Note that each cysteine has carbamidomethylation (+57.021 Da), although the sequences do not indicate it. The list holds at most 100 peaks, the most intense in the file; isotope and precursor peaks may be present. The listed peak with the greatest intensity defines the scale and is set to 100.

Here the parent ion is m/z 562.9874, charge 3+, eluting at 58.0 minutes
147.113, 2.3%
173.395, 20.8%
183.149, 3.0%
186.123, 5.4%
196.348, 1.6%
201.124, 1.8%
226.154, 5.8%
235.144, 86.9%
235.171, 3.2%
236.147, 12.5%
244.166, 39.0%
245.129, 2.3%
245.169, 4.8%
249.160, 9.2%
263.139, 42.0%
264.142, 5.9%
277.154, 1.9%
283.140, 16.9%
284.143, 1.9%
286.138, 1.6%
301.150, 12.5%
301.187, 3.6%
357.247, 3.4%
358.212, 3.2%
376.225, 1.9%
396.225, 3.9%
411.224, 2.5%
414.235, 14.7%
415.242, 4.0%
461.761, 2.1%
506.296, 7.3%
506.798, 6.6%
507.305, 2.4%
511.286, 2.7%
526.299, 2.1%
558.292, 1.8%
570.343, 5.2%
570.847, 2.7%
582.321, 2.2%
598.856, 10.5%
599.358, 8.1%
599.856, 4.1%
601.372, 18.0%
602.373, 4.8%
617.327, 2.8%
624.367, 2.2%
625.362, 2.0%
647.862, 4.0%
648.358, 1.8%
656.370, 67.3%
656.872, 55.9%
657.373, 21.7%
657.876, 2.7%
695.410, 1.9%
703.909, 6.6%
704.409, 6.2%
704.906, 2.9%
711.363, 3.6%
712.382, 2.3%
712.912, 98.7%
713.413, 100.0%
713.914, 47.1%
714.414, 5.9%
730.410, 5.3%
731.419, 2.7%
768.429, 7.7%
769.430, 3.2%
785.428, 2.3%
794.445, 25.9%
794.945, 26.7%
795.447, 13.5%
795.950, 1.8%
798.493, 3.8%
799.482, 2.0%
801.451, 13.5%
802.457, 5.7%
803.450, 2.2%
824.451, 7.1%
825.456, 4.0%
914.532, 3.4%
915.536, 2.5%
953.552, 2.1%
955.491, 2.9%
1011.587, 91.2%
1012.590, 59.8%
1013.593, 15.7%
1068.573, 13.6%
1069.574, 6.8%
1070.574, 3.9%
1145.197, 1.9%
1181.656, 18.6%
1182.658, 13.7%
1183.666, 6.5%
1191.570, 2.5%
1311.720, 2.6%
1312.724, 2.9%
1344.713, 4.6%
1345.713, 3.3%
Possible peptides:
1) VYIN[Deamidated]GKPIAEPFLPK: confident, 99%
PTMs: deamidation on N4
Chemical formula: C82H127N17O21
Theoretical neutral mass: 1685.9392 Da
Error: +0.7 ppm
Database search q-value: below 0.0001
Protein match: Signal peptidase I (sipT, A0A0D8FXK4)
Residues: 118-132
Order not fixed by the main ion series: P11-F12
Explained peaks:
ion	m/z
y(1)	147.113
int GK	186.123
y(2)-H2O	226.154
a(2)	235.144
a(2) isotope	236.147
y(2)	244.166
b(2)-H2O	245.129
y(2) isotope	245.169
int YI-CO	249.160
b(2)	263.139
b(2) isotope	264.142
int YI	277.154
int IN[Deamidated]G	286.138
int N[Deamidated]GK	301.150
y(5)++	301.187
y(3)	357.247
b(3)-H2O	358.212
b(3)	376.225
int PIAE	411.224
int IN[Deamidated]GK	414.235
int IN[Deamidated]GK isotope	415.242
y(9)++	506.296
y(9)++ isotope	506.798
y(10)++	570.343
y(10)++ isotope	570.847
y(11)++	598.856
y(11)++ isotope	599.358
y(11)++ 2nd isotope	599.856
y(5)	601.372
y(5) isotope	602.373
y(12)-NH3++	647.862
y(12)-NH3++ isotope	648.358
y(12)++	656.370
y(12)++ isotope	656.872
y(12)++ 2nd isotope	657.373
y(12)++ 3rd isotope	657.876
y(13)-H2O++	703.909
y(13)-H2O++ isotope	704.409
y(13)-H2O++ 2nd isotope	704.906
y(13)++	712.912
y(13)++ isotope	713.413
y(13)++ 2nd isotope	713.914
y(13)++ 3rd isotope	714.414
y(6)	730.410
y(6) isotope	731.419
y(14)-H2O++	785.428
y(14)++	794.445
y(14)++ isotope	794.945
y(14)++ 2nd isotope	795.447
y(14)++ 3rd isotope	795.950
y(7)	801.451
y(7) isotope	802.457
y(8)	914.532
y(8) isotope	915.536
y(9)	1011.587
y(9) isotope	1012.590
y(9) 2nd isotope	1013.593
b(10)-H2O	1068.573
b(10)-H2O isotope	1069.574
b(10)-H2O 2nd isotope	1070.574
y(12)	1311.720
y(12) isotope	1312.724

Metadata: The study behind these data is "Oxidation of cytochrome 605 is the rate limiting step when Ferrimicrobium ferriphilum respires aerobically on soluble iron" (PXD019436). Sample from Ferrimicrobium acidiphilum DSM 19497. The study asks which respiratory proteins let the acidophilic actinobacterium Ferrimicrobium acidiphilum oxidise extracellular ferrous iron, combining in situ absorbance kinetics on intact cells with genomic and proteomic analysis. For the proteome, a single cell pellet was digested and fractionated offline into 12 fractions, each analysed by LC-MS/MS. Digestion of the proteins employed trypsin. Instrument and fragmentation method: Orbitrap Fusion, HCD.